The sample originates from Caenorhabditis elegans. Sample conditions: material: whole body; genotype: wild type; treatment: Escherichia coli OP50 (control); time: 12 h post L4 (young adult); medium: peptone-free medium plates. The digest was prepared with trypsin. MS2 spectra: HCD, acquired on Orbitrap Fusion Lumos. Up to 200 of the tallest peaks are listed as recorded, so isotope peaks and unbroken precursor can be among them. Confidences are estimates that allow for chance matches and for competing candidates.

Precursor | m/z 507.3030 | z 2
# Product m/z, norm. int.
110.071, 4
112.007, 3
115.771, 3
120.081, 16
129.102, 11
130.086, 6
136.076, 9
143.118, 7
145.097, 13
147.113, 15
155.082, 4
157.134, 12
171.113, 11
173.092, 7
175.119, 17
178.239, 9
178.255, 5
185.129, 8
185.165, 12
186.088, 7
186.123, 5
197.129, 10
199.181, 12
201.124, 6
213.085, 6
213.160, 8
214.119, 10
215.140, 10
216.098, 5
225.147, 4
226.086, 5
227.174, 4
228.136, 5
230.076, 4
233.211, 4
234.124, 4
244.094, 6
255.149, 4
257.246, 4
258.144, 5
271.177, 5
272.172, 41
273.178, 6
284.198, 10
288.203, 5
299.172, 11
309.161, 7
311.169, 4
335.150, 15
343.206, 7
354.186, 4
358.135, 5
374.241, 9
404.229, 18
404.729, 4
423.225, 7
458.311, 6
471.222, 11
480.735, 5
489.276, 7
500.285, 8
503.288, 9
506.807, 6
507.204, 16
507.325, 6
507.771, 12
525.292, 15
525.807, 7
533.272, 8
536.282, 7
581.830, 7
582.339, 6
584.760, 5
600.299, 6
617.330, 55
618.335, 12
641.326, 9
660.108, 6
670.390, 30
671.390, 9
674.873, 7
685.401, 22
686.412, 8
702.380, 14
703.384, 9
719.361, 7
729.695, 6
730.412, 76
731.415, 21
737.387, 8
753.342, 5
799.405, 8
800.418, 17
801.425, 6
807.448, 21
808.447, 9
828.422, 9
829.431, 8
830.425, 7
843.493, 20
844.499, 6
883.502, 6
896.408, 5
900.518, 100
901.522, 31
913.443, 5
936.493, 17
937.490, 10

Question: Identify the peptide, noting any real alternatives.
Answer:
* IGIINENIK [high, 99%]

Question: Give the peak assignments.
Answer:
| m/z | ion |
|---|---|
| 129.102 | y1-H2O |
| 130.086 | y1-NH3 |
| 143.118 | a2 |
| 147.113 | y1 |
| 171.113 | b2 |
| 284.198 | b3 |
| 358.135 | int. NEN |
| 374.241 | y3 |
| 471.222 | int. INEN |
| 503.288 | y4 |
| 600.299 | y5-NH3 |
| 617.330 | y5 |
| 618.335 | y5 iso1 |
| 730.412 | y6 |
| 731.415 | y6 iso1 |
| 737.387 | b7-NH3 |
| 843.493 | y7 |
| 844.499 | y7 iso1 |
| 883.502 | y8-NH3 |
| 900.518 | y8 |
| 901.522 | y8 iso1 |